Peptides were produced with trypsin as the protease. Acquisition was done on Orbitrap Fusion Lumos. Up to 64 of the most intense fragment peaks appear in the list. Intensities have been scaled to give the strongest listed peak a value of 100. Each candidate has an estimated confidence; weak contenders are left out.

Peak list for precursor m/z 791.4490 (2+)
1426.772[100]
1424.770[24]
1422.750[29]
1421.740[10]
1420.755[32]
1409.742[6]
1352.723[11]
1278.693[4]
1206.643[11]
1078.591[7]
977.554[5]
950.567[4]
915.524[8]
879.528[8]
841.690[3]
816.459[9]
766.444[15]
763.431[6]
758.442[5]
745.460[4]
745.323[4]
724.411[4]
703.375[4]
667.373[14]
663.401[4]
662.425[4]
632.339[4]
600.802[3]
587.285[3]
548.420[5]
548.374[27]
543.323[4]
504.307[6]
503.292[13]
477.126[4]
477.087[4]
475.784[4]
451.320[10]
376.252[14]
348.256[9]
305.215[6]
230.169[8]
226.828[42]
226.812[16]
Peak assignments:
- y4, 503.292
- y5, 632.339
- y6, 703.375
- y7, 816.459
- y8, 915.524
- y9, 1078.591
- y10, 1206.643
- b1, 376.252
- b2, 504.307
- b3, 667.373
- b4, 766.444
- b5, 879.528
- b6, 950.567
- a1, 348.256
- intact tag, 305.215
Proposed peptide: (tmtpro)-AQYVLAEQVTR (confidence 0.99)
PTMs: a TMTpro tag on the N-terminus
Elemental formula: C64[13C]7H117N17[15N]2O21
Monoisotopic mass: 1580.8847 Da
Bonds covered: 7 of 10
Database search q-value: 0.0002
Measured neutral mass: 1580.883 Da
Order not shown by the fragments: Q8-R11